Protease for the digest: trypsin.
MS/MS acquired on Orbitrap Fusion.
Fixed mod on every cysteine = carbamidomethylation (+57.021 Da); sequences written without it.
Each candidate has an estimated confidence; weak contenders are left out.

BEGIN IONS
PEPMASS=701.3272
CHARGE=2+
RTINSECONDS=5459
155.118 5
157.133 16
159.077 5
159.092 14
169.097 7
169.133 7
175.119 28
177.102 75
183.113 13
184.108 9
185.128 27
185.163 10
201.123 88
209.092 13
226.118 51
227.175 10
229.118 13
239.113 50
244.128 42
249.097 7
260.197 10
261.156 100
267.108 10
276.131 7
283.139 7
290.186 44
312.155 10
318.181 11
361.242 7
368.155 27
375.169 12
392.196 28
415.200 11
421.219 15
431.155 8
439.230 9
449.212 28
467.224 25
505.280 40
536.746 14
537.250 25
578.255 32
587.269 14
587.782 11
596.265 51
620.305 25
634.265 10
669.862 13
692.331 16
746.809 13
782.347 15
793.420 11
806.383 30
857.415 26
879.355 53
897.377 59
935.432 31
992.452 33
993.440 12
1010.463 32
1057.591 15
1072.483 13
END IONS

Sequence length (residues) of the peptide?
A total of 11 residues.

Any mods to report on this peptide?
None to report.

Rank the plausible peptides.
EVTHEWDLMNK - 0.99

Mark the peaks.
y2 = 261.16 | a2 = 201.12 | b7 = 897.38 | b7-H2O = 879.36 | b5 = 596.27 | internal TH = 239.11 | y2-NH3 = 244.13 | y4 = 505.28 | b8-H2O = 992.45 | b5-H2O = 578.26 | b8 = 1010.46 | y7 = 935.43 | y6 = 806.38 | y3 = 392.20 | b4-H2O = 449.21 | internal THE = 368.16 | b4 = 467.22 | y5 = 620.31 | b6 = 782.35 | immonium W = 159.09 | y8^2 = 536.75 | y9^2 = 587.27 | y8 = 1072.48 | b2 = 229.12 | y3-NH3 = 375.17 | internal WDL = 415.20 | internal HE = 267.11 | b3-H2O = 312.16 | a4 = 439.23 | internal EWD = 431.16 | internal HE-H2O = 249.10

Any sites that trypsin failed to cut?
Count: 0.